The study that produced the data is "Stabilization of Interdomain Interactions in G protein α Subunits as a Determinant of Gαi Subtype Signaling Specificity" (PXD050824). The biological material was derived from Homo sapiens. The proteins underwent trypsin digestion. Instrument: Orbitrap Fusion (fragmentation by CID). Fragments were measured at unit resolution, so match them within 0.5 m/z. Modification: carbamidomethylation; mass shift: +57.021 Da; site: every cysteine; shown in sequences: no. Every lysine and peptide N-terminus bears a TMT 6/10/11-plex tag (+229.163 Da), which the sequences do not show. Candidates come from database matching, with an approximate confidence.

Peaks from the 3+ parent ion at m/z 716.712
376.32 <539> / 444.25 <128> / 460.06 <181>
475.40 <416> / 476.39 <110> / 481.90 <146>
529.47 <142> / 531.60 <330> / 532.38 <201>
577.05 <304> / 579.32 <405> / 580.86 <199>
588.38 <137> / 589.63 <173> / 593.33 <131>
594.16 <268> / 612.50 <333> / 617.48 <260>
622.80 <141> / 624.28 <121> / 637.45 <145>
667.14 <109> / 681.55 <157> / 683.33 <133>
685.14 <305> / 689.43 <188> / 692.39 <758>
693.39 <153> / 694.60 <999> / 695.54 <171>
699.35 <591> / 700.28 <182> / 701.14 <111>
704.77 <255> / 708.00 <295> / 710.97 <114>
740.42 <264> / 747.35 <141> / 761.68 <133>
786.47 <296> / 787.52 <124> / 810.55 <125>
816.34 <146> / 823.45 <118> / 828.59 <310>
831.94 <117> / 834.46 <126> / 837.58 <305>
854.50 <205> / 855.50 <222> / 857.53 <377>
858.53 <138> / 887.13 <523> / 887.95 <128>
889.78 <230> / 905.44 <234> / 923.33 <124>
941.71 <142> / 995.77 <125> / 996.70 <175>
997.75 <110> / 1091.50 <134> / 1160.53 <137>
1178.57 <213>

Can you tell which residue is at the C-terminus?
K (lysine).

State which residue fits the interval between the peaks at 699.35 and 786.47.
Observed 87.12, residue mass 87.03, matched to serine (S).

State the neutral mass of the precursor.
Taking the proton mass 1.00728 off the m/z and then multiplying by 3 gives 2147.114 Da.

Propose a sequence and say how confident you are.
ETESASAGESIASSHVK, 99%

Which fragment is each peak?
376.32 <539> [y1] / 444.25 <128> [n/a] / 460.06 <181> [n/a]
475.40 <416> [y2] / 476.39 <110> [y2 isotope] / 481.90 <146> [b8^2+]
529.47 <142> [y8^2+] / 531.60 <330> [n/a] / 532.38 <201> [n/a]
577.05 <304> [n/a] / 579.32 <405> [n/a] / 580.86 <199> [n/a]
588.38 <137> [n/a] / 589.63 <173> [n/a] / 593.33 <131> [n/a]
594.16 <268> [y9^2+] / 612.50 <333> [y3] / 617.48 <260> [n/a]
622.80 <141> [n/a] / 624.28 <121> [n/a] / 637.45 <145> [b11-H2O^2+]
667.14 <109> [n/a] / 681.55 <157> [n/a] / 683.33 <133> [n/a]
685.14 <305> [n/a] / 689.43 <188> [n/a] / 692.39 <758> [n/a]
693.39 <153> [n/a] / 694.60 <999> [n/a] / 695.54 <171> [n/a]
699.35 <591> [y4] / 700.28 <182> [y4 isotope] / 701.14 <111> [n/a]
704.77 <255> [n/a] / 708.00 <295> [n/a] / 710.97 <114> [precursor-H2O^3+]
740.42 <264> [n/a] / 747.35 <141> [b5] / 761.68 <133> [n/a]
786.47 <296> [y5] / 787.52 <124> [y5 isotope] / 810.55 <125> [n/a]
816.34 <146> [n/a] / 823.45 <118> [n/a] / 828.59 <310> [b15-H2O^2+]
831.94 <117> [n/a] / 834.46 <126> [b6] / 837.58 <305> [b15^2+]
854.50 <205> [n/a] / 855.50 <222> [n/a] / 857.53 <377> [y6]
858.53 <138> [y6 isotope] / 887.13 <523> [b16^2+] / 887.95 <128> [n/a]
889.78 <230> [n/a] / 905.44 <234> [b7] / 923.33 <124> [n/a]
941.71 <142> [n/a] / 995.77 <125> [n/a] / 996.70 <175> [n/a]
997.75 <110> [n/a] / 1091.50 <134> [b9] / 1160.53 <137> [b10-H2O]
1178.57 <213> [b10]

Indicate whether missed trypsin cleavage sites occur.
Missed cleavages: none.

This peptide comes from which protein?
Very large A-kinase anchor protein (CRYBG3, Q68DQ2), residues 530 to 546.